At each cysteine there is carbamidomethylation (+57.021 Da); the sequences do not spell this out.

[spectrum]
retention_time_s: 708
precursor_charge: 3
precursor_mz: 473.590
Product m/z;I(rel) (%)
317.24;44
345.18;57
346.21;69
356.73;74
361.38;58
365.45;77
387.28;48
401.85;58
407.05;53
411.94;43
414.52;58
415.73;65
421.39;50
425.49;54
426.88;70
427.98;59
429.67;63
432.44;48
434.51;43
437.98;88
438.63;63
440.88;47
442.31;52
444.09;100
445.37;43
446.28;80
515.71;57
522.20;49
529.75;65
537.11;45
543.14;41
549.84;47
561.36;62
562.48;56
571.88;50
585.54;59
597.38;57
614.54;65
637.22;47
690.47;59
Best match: KREEADETVITK - probable, 95%
PTMs: none
Formula: C59H103N17O23
Bonds covered: 5 of 11
Observed mass: 1417.748 Da
Ion assignments:
361.38  y3+ +ITK
561.36  y5+ +TV
690.47  y6+ +E
614.54  b5+
365.45  b6++ +D
637.22  b11++

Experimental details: The origin of the sample is Arabidopsis thaliana. Experimental condition: strain: Col-0; material: whole seedlings; genotype: wild type; treatment: GFP-Trap pull-down; time: 2 weeks; medium: half-strength MS agar; extract: GFP-Trap co-immunoprecipitate, in-gel trypsin digest. Protease: trypsin. The fragmentation method was CID, and the measurements were made on LTQ Orbitrap Velos. Fragments were measured at unit resolution, so match them within 0.5 m/z.